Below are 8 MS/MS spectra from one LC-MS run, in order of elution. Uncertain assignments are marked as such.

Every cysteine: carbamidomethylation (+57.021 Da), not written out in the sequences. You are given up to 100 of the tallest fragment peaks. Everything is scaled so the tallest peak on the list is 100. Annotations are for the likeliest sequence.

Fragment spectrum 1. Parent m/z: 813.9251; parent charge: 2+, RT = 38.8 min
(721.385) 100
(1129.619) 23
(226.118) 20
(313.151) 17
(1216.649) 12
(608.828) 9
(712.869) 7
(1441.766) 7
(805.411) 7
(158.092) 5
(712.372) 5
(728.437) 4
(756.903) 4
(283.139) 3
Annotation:
158.09,a2
226.12,internal PQ
283.14,b3
313.15,internal PQS
608.83,y11++
712.37,y13-H2O++
712.87,y13-NH3++
721.39,y13++
756.90,y14++
805.41,prec-NH3++
1129.62,y10
1216.65,y11
1441.77,y13
Peptide: NAPQSPNSTKVEQVK [90%]
Precursor mass error: -1.0 ppm
Backbone bonds with an ion: 5 of 14
From protein: methylmalonate-semialdehyde dehydrogenase (CoA acylating) (mmsA-II, Q88E01)
Protein's organism: Pseudomonas putida
Observed mass: 1625.836 Da

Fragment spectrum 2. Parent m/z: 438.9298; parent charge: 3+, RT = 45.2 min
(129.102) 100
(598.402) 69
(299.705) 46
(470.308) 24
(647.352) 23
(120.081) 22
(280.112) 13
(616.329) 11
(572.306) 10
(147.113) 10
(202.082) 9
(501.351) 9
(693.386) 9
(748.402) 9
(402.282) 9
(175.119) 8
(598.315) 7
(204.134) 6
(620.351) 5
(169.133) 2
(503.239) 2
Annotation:
129.10,y1-H2O
147.11,y1
299.71,y5++
402.28,y3
501.35,y4
598.32,b6-H2O
598.40,y5
616.33,b6
Peptide: DKSATLTPVVRK [99%]
Precursor mass error: +0.7 ppm
Backbone bonds with an ion: 5 of 11
From protein: 23S rRNA (guanosine-2'-O-)-methyltransferase RlmB (rlmB, Q88DE7)
Protein's organism: Pseudomonas putida
Observed mass: 1313.768 Da

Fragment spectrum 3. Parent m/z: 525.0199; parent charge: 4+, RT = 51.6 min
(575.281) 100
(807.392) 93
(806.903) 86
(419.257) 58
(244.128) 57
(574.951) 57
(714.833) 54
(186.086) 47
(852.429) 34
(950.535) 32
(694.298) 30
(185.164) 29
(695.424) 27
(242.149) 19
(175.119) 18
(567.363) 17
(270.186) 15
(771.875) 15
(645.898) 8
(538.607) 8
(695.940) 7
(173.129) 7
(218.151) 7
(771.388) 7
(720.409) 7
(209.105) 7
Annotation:
218.15,y2
244.13,b3
714.83,y12++
771.39,y13++
806.90,y14++
852.43,y7
Peptide: SGVIQAISSHHQPHERDAK [90%]
Precursor mass error: -0.3 ppm
Backbone bonds with an ion: 6 of 18
Observed mass: 2096.050 Da

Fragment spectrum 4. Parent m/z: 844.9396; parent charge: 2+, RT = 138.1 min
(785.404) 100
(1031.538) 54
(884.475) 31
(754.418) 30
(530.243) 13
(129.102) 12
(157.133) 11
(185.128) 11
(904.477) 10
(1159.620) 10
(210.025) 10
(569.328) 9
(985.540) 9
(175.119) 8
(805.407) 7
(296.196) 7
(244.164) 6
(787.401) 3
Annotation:
157.13,a2
175.12,y1
185.13,b2
530.24,b5
785.40,y7
787.40,b7-H2O
805.41,b7
884.48,y8
904.48,b8
1031.54,y9
Peptide: AIEDTKFVPAWGQAR [90%]
Precursor mass error: -2.1 ppm
Backbone bonds with an ion: 6 of 14
From protein: Isoleucine--tRNA ligase (ileS, Q88Q92)
Protein's organism: Pseudomonas putida
Observed mass: 1687.865 Da

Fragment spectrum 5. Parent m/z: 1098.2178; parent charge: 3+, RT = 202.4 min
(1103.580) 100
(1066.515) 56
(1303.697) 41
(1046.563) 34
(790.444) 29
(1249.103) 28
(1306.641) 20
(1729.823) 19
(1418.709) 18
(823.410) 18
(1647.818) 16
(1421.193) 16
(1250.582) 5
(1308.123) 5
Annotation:
823.41,b17++
1046.56,y10
1103.58,b12
1303.70,y13
1647.82,y17
Peptide: AEAGIHPSAVVAEDAQVDASASIGPFAVIESGAR [60%]
Observed mass: 3291.632 Da

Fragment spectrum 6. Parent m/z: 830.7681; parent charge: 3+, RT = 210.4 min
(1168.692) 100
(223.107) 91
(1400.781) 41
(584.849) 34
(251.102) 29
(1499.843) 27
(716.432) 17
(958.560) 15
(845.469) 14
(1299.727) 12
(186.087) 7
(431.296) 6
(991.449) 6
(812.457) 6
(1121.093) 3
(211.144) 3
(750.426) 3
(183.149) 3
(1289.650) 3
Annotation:
183.15,internal PL-CO
186.09,internal GQ
211.14,internal PL
223.11,a2
251.10,b2
431.30,y4
584.85,y11++
716.43,y7
750.43,y14++
845.47,y8
958.56,y9
991.45,b9
1168.69,y11
1299.73,y12
1400.78,y13
1499.84,y14
Peptide: SYGQEAQNIVTMPLLEGLDGVKK [90%]
Precursor mass error: -0.4 ppm
Backbone bonds with an ion: 9 of 22
From protein: Tyrosine--tRNA ligase (tyrS, Q88QQ2)
Protein's organism: Pseudomonas putida
Observed mass: 2489.282 Da

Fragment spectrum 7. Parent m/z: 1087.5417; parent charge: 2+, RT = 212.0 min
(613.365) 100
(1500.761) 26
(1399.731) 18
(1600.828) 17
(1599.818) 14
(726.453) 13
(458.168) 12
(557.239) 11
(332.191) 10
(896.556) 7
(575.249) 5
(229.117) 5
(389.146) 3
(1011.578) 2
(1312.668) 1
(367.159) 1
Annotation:
229.12,b2
332.19,y3
389.15,b3
458.17,b4-H2O
557.24,b5-H2O
575.25,b5
613.37,y6
726.45,y7
896.56,y9
1011.58,y10
1312.67,y12
1399.73,y13
1500.76,y14
1599.82,y15
1600.83,y15 13C
Peptide: VECSVVTSDWDGIIPALNAK [99%]
Precursor mass error: -1.7 ppm
Backbone bonds with an ion: 11 of 19
From protein: L-arginine ABC transporter-periplasmic binding subunit (artJ, Q88R52)
Protein's organism: Pseudomonas putida
Observed mass: 2173.069 Da

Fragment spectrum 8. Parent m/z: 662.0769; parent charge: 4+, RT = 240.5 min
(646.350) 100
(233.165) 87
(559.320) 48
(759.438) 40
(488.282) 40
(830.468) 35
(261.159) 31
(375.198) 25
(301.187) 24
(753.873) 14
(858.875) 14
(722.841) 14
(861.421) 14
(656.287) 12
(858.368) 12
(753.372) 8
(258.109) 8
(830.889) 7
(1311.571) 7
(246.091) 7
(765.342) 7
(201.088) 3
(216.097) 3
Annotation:
201.09,internal AE
233.17,internal LF-CO
246.09,b2
258.11,internal AEG
261.16,internal LF
375.20,y3
488.28,y4
559.32,y5
646.35,y6
656.29,b11++
759.44,y7
765.34,b13++
830.47,y8
858.37,b15++
858.88,b15++ 13C
1311.57,b11
Peptide: MNAFNYRDGELFAEGVALSAIAER at M+1 [90%]
Backbone bonds with an ion: 10 of 23
Observed mass: 2644.278 Da (M+1 peak)

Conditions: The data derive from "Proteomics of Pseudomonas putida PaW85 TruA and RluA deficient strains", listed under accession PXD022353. The analysed material came from Pseudomonas putida KT2440. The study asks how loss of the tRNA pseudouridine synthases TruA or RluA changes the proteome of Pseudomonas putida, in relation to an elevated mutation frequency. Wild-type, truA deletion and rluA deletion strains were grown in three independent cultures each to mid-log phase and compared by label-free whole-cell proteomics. Recorded for this sample: strain: PaW85 (KT2440 isogenic); material: whole cells; genotype: truA deletion; medium: M9 glucose + casamino acids; time: mid-log phase. Cleavage enzyme: trypsin. MS/MS acquired on LTQ Orbitrap XL.